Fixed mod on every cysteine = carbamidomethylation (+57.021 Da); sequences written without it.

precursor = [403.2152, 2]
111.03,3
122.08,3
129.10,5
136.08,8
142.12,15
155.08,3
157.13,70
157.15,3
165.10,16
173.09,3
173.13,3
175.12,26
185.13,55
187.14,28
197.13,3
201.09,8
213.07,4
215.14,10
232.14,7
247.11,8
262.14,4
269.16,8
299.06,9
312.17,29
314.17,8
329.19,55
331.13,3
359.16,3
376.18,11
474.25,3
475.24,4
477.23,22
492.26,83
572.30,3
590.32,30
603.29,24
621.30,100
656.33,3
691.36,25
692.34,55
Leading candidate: LAQ(+0.98)YPGR (confident, 99%)
Mass error: +3.5 ppm
From protein: Vesicle-trafficking protein SEC22c (SEC22C, Q9BRL7)
Organism: Homo sapiens
Measured neutral mass: 804.416 Da
Identified fragments: {"y1 +R": 175.12, "y2 +G": 232.14, "y3 +P": 329.19, "y4 +Y": 492.26, "y5 +Q(+0.98)": 621.30, "y6 +A": 692.34, "b2 +LA": 185.13, "b3 +Q(+0.98)": 314.17, "b4 +Y": 477.23, "y3-NH3": 312.17, "y4-H2O": 474.25, "y4-NH3": 475.24, "a2": 157.13, "internal PG": 155.08, "internal AQ(+0.98)-CO": 173.09, "internal AQ(+0.98)": 201.09, "immonium Y": 136.08}

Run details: Material from Homo sapiens was analysed. Enzyme used for proteolysis: trypsin. The spectra were recorded with HCD fragmentation.